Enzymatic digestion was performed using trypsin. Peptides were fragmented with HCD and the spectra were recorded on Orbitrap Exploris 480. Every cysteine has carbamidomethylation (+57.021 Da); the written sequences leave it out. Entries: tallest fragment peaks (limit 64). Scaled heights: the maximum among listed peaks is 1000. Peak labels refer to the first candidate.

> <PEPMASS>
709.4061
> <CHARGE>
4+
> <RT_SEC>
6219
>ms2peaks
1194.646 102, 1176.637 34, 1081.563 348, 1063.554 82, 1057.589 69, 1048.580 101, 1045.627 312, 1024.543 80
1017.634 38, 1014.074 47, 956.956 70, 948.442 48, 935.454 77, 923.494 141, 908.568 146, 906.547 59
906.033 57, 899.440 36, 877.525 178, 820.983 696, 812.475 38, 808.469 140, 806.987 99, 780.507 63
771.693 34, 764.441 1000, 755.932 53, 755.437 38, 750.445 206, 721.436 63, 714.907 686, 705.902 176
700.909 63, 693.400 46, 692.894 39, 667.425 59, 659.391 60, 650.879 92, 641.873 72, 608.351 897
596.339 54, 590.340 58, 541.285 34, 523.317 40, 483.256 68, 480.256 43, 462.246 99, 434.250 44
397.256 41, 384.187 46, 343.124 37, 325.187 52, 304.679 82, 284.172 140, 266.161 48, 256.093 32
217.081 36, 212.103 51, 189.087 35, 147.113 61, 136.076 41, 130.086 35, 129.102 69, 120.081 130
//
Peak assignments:
| m/z | ion |
|---|---|
| 147.11 | y1 +K |
| 284.17 | y2 +H |
| 397.26 | y3 +L |
| 608.35 | y5 +PN |
| 304.68 | y5 2+ |
| 721.44 | y6 +I |
| 808.47 | y7 +S |
| 923.49 | y8 +D |
| 462.25 | y8 2+ |
| 1024.54 | y9 +T |
| 1081.56 | y10 +G |
| 541.29 | y10 2+ |
| 1194.65 | y11 +I |
| 667.43 | b6 |
| 780.51 | b7 +I |
| 908.57 | b8 +Q |
| 1045.63 | b9 +H |
| 523.32 | b9 2+ |
| 650.88 | b12 2+ +PGT |
| 434.25 | b12 3+ |
| 714.91 | b13 2+ +Q |
| 764.44 | b14 2+ +V |
| 820.98 | b15 2+ +L |
| 877.53 | b16 2+ +I |
| 906.03 | b17 2+ +G |
| 1014.07 | b19 2+ +TD |
| 1057.59 | b20 2+ +S |
| 130.09 | y1-NH3 |
| 266.16 | y2-H2O |
| 1063.55 | y10-H2O |
| 641.87 | b12-H2O 2+ |
| 705.90 | b13-H2O 2+ |
| 755.44 | b14-H2O 2+ |
| 755.93 | b14-NH3 2+ |
| 812.48 | b15-NH3 2+ |
| 1048.58 | b20-H2O 2+ |
| 129.10 | a1 |
| 1017.63 | a9 |
| 189.09 | int. TD-CO |
| 212.10 | int. PN |
| 217.08 | int. TD |
| 325.19 | int. IPN |
| 384.19 | int. PGTQ |
| 483.26 | int. PGTQV |
| 596.34 | int. PGTQVL |
Leading candidate: [+43.0058]-LLRGLAIQHPGTQVLIGTDSIPNLHK (confidence 55%)